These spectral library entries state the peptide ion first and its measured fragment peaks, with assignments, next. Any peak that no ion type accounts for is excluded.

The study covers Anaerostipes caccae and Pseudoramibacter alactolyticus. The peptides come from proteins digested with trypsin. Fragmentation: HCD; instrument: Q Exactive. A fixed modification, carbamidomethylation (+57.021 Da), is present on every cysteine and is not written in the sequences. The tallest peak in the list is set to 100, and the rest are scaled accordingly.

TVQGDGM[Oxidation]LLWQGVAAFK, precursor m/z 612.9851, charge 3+
129.102,23 y1-H2O;
147.112,22 y1;
159.092,57 immonium W;
173.129,85 a2;
201.123,28 b2;
205.063,12 GM[Oxidation] internal;
228.134,16 VQ internal;
294.181,19 y2;
365.220,15 y3;
436.254,26 y4;
501.233,11 b5;
592.348,69 y6;
687.278,15 b7-H2O;
703.380,53 y7-NH3;
705.289,27 b7;
720.405,37 y7;
818.375,23 b8;
906.483,100 y8;
1019.572,18 y9
Match confidence: 99%